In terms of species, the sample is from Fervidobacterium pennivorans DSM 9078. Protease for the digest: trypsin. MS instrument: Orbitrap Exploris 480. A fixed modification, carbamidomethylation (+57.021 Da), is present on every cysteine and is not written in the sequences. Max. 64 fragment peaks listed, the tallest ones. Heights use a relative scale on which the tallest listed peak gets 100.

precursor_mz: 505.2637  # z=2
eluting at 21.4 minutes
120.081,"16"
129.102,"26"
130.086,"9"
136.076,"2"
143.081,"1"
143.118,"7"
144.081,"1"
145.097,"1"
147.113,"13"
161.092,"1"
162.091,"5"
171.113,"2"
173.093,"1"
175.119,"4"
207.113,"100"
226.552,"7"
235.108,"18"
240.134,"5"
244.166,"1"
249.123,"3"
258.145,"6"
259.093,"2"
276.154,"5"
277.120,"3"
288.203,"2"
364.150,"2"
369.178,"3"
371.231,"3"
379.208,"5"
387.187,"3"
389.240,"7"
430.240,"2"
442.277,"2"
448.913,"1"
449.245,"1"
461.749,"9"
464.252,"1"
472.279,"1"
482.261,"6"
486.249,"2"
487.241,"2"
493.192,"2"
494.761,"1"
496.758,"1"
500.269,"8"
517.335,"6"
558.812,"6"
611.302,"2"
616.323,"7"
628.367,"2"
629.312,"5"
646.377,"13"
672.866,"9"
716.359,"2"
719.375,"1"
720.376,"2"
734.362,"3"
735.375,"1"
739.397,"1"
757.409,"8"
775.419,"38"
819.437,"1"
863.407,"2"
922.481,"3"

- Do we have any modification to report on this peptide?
  Negative.

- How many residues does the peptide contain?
  8 amino acid residues.

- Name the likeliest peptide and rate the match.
  SFEEKIEK (99%)

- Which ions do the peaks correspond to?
  120.08 imm F, 129.10 y1-H2O+, 130.09 y1-NH3+, 147.11 y1+, 207.11 a2+, 235.11 b2+, 249.12 int(FE-CO), 258.15 y2-H2O+, 259.09 int(EE), 276.15 y2+, 277.12 int(FE), 364.15 b3+, 369.18 int(EEK-H2O), 371.23 y3-H2O+, 379.21 y6-H2O++, 387.19 int(EEK), 389.24 y3+, 461.75 y7++, 493.19 b4+, 500.27 int(EEKI), 517.34 y4+, 628.37 y5-H2O+, 646.38 y5+, 716.36 b6-H2O+, 757.41 y6-H2O+, 775.42 y6+, 863.41 b7+, 922.48 y7+

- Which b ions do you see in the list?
  b2, b3, b4 and b7.

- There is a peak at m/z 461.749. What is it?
  m/z 461.749: y7++, the last 7 residues (FEEKIEK), charge 2+.

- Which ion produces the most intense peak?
  m/z 207.113 represents a2+, namely the first 2 residues (SF), charge 1+, minus CO.